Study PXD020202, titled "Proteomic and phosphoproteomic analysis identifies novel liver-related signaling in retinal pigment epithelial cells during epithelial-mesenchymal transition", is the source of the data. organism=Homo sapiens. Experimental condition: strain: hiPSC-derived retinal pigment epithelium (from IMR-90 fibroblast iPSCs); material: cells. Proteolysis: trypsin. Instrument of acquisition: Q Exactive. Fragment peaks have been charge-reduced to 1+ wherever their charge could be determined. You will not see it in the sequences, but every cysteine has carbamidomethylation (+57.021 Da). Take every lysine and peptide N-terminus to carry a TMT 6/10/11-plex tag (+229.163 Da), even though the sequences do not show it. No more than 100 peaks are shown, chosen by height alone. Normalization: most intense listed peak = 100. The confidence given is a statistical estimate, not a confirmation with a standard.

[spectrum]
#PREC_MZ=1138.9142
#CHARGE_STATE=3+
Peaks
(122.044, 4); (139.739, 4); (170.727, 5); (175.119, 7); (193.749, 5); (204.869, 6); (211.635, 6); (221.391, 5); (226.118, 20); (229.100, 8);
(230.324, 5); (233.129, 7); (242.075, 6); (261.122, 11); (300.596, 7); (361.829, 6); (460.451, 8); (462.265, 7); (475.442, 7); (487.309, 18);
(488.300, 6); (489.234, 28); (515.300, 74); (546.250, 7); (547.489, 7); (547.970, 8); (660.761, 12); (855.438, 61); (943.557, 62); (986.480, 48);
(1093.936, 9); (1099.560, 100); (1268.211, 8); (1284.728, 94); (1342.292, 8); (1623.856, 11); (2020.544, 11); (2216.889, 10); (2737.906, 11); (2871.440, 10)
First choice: EGVPGADMLPQPYLDASCPMLPTALVSLSR (confidence 0.90)
Modifications: only the fixed ones; Elemental formula: C147[13C]4H245N36[15N]O46S3; Calculated mass: 3413.7236 Da; Intensity explained: 74%; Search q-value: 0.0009; Organism: Homo sapiens
What each peak is: [(175.119, "y1"), (462.265, "y4"), (943.557, "y9"), (1284.728, "y12"), (515.300, "b3"), (855.438, "b7"), (986.480, "b8"), (1099.560, "b9"), (487.309, "a3"), (226.118, "internal PQ"), (229.100, "internal PM"), (233.129, "internal PY-CO"), (261.122, "internal PY"), (489.234, "internal PYLD")]